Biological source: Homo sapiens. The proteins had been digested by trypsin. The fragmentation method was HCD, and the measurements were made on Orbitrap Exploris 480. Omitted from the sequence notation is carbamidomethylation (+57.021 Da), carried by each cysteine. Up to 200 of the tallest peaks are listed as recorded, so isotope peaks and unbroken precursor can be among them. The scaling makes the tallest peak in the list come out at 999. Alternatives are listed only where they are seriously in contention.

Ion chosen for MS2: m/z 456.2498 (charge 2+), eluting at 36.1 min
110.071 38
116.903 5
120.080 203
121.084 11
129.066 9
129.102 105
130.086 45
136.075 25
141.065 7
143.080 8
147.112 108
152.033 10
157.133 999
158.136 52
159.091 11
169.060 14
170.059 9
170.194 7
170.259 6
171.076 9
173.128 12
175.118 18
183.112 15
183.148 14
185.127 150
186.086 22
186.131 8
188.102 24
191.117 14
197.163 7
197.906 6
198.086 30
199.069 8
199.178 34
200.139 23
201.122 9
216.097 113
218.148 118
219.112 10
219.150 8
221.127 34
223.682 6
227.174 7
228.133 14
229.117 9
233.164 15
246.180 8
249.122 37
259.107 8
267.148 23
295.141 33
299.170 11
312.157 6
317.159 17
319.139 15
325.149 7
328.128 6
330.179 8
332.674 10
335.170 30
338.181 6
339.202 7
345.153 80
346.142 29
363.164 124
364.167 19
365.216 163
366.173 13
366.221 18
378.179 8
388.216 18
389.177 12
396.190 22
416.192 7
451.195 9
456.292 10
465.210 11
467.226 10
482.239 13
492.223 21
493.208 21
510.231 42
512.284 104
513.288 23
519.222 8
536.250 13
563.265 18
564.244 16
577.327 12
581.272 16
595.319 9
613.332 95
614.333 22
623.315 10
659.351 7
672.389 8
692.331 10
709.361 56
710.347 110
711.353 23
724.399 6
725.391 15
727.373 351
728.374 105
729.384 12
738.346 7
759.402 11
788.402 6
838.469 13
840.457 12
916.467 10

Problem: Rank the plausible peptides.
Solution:
  AINTFFAK 99%

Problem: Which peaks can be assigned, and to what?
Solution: 120.080 imm(F) | 121.084 imm(F) isotope | 129.102 y1-H2O | 130.086 y1-NH3 | 147.112 y1 | 157.133 a2 | 158.136 a2 isotope | 185.127 b2 | 186.131 b2 isotope | 188.102 internal NT-CO | 191.117 internal FA-CO | 198.086 internal NT-H2O | 200.139 y2-H2O | 201.122 y2-NH3 | 216.097 internal NT | 218.148 y2 | 219.112 internal FA | 219.150 y2 isotope | 221.127 internal TF-CO | 228.133 internal IN | 249.122 internal TF | 267.148 internal FF-CO | 295.141 internal FF | 299.170 b3 | 345.153 internal NTF-H2O | 363.164 internal NTF | 364.167 internal NTF isotope | 365.216 y3 | 366.221 y3 isotope | 378.179 internal TFF-H2O | 396.190 internal TFF | 467.226 internal TFFA | 510.231 internal NTFF | 512.284 y4 | 513.288 y4 isotope | 595.319 y5-H2O | 613.332 y5 | 614.333 y5 isotope | 709.361 y6-H2O | 710.347 y6-NH3 | 711.353 y6-NH3 isotope | 727.373 y6 | 728.374 y6 isotope | 729.384 y6 2nd isotope | 840.457 y7

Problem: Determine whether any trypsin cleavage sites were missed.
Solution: Zero.

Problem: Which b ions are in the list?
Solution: b2 and b3.